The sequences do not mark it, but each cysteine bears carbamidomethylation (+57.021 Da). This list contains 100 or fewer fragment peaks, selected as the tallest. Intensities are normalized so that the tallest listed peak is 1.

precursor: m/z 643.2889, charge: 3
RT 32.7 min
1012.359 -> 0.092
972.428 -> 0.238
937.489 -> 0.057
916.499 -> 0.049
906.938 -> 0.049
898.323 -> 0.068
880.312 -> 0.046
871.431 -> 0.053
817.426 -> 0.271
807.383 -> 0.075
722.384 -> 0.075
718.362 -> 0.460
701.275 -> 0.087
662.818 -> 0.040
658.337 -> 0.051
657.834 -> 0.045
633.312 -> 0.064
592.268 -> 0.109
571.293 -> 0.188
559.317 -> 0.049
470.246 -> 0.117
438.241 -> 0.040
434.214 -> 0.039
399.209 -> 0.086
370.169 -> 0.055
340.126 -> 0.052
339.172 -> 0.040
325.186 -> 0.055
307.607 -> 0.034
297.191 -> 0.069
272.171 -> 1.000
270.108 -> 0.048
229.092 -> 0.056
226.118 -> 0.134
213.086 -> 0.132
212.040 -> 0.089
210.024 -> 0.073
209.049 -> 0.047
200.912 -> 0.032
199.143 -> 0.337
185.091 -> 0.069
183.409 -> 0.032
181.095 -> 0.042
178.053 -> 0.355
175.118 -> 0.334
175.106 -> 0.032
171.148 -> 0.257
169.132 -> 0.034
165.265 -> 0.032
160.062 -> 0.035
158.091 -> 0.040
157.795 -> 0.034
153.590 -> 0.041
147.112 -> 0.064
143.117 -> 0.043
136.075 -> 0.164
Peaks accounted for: 718.362 y6; 175.118 y1; 817.426 y7; 571.293 y5; 470.246 y4; 1012.359 b13; 399.209 y3; 898.323 b12; 229.092 int. GGN; 916.499 y8; 270.108 int. GPD; 880.312 b12-H2O; 158.091 y1-NH3
Likeliest peptide: GGPDGGDGGNGGNVVFTASHR
How sure: 0.90
Lower-ranked matches: none
PTMs: none
Chemical formula: C78H118N28O30
Monoisotopic mass: 1926.8569 Da
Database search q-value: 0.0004
Protein: GTPase Obg (obg, A0A0K2GA07)
Protein positions: 31-51
Protein's organism: Nitrospira moscoviensis
Neutral mass: 1926.845 Da
Order not fixed by the main ion series: G1-G12, S19-H20

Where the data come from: Organism: Nitrospira moscoviensis. Recorded for this sample: run type: fraction series; strain: M-1; genome: NZ_CP011801.1; material: cells; medium: NOB mineral salts medium with nitrite; setting: membrane bioreactor, steady state; extract: soluble protein fraction, high pH reversed-phase fractionated; fraction: high pH fraction 3. Protein digestion was performed with trypsin. Acquisition instrument: Q Exactive.